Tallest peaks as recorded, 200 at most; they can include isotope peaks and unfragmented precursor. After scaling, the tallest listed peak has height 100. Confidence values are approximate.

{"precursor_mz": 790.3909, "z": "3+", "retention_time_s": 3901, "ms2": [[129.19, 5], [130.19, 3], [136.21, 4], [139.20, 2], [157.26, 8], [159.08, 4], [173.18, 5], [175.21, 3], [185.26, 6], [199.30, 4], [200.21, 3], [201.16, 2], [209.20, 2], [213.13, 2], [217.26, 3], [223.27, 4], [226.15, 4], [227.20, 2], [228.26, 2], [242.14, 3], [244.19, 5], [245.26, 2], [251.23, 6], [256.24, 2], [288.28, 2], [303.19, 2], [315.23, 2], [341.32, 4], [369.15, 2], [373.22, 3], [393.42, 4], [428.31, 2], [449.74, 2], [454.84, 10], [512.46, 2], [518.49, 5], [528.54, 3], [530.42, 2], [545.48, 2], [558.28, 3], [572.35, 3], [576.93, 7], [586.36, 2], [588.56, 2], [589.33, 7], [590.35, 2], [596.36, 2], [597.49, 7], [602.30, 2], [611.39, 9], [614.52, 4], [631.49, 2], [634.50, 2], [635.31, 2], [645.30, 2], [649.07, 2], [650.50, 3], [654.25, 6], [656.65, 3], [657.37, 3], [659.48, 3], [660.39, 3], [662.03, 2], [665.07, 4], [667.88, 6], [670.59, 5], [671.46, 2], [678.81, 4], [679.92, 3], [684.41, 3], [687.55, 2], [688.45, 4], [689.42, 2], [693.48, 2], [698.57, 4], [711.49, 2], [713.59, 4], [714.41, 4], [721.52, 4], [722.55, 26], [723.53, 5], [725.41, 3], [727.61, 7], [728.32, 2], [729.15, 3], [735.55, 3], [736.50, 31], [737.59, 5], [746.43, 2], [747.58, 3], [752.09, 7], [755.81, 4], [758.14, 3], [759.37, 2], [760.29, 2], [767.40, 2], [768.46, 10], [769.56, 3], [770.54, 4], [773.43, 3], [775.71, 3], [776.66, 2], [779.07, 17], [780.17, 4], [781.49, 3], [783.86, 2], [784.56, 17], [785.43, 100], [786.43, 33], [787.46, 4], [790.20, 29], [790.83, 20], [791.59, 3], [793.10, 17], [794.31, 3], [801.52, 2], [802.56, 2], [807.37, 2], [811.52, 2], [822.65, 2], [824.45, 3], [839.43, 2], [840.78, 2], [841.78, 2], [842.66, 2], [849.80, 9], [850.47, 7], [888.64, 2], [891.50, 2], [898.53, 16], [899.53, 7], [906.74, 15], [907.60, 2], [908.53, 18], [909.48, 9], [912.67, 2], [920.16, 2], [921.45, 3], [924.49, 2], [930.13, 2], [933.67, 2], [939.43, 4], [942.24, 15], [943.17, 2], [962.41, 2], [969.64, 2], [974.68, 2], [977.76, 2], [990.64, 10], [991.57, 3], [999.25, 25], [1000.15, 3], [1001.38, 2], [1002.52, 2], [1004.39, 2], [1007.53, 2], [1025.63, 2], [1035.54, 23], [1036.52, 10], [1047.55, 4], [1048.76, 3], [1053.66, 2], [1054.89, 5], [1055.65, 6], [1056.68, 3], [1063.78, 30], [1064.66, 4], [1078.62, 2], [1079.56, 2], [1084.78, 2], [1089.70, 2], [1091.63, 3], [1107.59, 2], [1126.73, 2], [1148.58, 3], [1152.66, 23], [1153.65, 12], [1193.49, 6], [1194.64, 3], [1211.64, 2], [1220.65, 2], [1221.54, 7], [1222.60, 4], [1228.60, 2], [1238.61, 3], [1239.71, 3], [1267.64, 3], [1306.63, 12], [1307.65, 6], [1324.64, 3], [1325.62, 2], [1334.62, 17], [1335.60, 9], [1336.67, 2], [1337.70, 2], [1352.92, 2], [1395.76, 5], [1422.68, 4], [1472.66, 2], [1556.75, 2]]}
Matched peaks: no ion series assigned
Candidates: no reliable match

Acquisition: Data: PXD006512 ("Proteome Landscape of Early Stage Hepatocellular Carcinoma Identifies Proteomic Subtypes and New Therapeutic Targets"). Organism: Homo sapiens. Protease used: trypsin. MS instrument: Orbitrap Fusion | fragmentation: HCD. Fragment tolerance: 0.5 m/z.